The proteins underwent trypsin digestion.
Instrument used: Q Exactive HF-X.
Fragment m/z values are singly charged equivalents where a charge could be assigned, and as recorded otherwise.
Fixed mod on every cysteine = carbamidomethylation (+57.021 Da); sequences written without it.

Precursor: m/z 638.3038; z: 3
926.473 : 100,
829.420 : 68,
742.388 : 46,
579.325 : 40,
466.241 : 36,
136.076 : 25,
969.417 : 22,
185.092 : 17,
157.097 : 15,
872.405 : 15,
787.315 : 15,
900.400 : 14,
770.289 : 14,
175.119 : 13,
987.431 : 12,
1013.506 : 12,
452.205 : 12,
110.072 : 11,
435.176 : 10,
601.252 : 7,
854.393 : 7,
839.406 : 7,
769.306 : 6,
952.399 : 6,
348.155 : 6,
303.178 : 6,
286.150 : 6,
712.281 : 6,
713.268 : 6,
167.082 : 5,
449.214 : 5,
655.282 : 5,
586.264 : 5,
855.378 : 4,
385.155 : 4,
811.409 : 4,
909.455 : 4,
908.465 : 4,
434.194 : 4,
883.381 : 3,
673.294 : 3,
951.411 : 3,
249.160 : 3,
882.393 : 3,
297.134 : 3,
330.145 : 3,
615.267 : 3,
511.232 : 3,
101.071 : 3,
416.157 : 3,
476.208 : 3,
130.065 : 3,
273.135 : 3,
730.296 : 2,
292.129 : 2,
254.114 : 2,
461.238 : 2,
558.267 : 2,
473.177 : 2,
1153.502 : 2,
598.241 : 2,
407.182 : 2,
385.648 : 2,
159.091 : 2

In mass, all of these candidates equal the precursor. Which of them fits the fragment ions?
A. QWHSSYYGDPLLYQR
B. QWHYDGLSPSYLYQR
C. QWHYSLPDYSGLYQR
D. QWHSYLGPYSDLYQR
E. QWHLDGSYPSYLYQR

B. The b and y ions that match come to 6 for A, 15 for B, 6 for C, 6 for D and 10 for E.

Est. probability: 0.99
Peak identities: 101.071 (a1); 110.072 (imm. H); 136.076 (imm. Y); 157.097 (internal SP-28); 159.091 (imm. W); 167.082 (internal SP-18); 175.119 (y1); 185.092 (internal SP); 286.150 (y2-17); 292.129 (internal YQ); 297.134 (b2-18); 303.178 (y2); 330.145 (internal PSY-18); 348.155 (internal PSY); 385.155 (b6-18(2+)); 385.648 (b6-17(2+)); 416.157 (internal HYD); 434.194 (b3-18); 435.176 (b3-17); 449.214 (y3-17); 452.205 (b3); 461.238 (internal PSYL); 466.241 (y3); 473.177 (internal HYDG); 579.325 (y4); 586.264 (b10(2+)); 598.241 (b4-17); 615.267 (b4); 712.281 (b5-18); 713.268 (b5-17); 730.296 (b5); 742.388 (y5); 769.306 (b6-18); 770.289 (b6-17); 787.315 (b6); 811.409 (y6-18); 829.420 (y6); 872.405 (a7); 882.393 (b7-18); 883.381 (b7-17); 900.400 (b7); 908.465 (y7-18); 909.455 (y7-17); 926.473 (y7); 969.417 (b8-18); 987.431 (b8); 1013.506 (y8); 1153.502 (b10-18)